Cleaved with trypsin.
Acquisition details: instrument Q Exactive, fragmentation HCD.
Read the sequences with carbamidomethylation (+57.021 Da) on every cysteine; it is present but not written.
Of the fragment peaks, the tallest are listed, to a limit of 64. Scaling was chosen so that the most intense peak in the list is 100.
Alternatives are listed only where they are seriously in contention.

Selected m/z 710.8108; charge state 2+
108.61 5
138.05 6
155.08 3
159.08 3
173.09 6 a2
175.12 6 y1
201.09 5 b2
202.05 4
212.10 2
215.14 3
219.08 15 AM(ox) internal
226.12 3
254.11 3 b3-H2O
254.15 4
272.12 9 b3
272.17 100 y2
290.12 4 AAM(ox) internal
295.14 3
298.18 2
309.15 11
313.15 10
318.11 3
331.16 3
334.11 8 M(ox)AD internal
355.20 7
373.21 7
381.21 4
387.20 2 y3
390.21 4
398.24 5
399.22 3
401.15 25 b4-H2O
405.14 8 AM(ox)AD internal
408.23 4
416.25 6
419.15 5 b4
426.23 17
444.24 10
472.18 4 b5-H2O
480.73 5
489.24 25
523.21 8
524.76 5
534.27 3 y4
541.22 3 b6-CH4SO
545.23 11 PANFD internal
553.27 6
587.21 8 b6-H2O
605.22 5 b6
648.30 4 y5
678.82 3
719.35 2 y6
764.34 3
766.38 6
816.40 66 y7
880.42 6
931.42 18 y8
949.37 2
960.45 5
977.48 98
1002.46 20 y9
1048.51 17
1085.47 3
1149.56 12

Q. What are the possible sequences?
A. EAAM(ox)ADPANFDPR
How sure: 99%

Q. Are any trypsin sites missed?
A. Zero.